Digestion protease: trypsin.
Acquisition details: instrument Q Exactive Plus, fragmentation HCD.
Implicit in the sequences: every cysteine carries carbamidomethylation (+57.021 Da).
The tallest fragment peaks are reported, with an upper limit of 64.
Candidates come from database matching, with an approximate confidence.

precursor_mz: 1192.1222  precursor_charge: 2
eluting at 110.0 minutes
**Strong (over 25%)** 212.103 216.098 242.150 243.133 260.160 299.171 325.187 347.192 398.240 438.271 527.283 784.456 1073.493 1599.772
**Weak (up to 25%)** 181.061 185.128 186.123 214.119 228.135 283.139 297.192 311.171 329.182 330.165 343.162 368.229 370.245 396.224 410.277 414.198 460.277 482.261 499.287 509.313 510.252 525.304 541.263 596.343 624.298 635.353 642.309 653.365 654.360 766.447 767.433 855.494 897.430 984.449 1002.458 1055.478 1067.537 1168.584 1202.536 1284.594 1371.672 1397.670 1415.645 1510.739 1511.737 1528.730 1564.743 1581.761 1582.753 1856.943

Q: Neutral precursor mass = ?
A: Neutral mass = 2 × (m/z − 1.00728) = 2382.230 Da.

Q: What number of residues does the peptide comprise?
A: Residues: 23.

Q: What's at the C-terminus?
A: Leucine or isoleucine, i.e. L/I.

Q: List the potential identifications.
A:
- ALNVEPDGTGLTCSLAPNIISQL (prob. 98%)

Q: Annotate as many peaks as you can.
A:
  185.13 b(2)
  186.12 internal-NV-CO
  212.10 internal-PN
  214.12 internal-NV
  216.10 internal-SQ
  228.14 internal-LN
  242.15 y(2)-H2O
  243.13 y(2)-NH3
  260.16 y(2)
  283.14 internal-APN
  299.17 b(3)
  325.19 internal-PNI
  329.18 y(3)-H2O
  330.17 y(3)-NH3
  343.16 internal-NVE
  347.19 y(3)
  370.25 a(4)
  396.22 internal-LAPN
  398.24 b(4)
  438.27 internal-PNII
  460.28 y(4)
  499.29 a(5)
  510.25 b(5)-NH3
  525.30 internal-PNIIS
  527.28 b(5)
  541.26 internal-PDGTGL
  653.37 internal-PNIISQ
  766.45 y(7)-H2O
  767.43 y(7)-NH3
  784.46 y(7)
  855.49 y(8)
  897.43 b(9)
  1067.54 b(11)
  1168.58 b(12)
  1415.65 b(14)
  1528.73 b(15)
  1581.76 b(16)-H2O
  1582.75 b(16)-NH3
  1599.77 b(16)
  1856.94 y(18)

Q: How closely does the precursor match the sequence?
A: Calculated m/z: 1192.1123; error: +8.3 ppm.

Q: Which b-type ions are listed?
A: b2, b3, b4, b5, b9, b11, b12, b14, b15 and b16.

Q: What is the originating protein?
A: Peroxiredoxin-5, mitochondrial (PRDX5, P30044), residues 192 to 214.

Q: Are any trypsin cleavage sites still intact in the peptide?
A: Zero missed sites.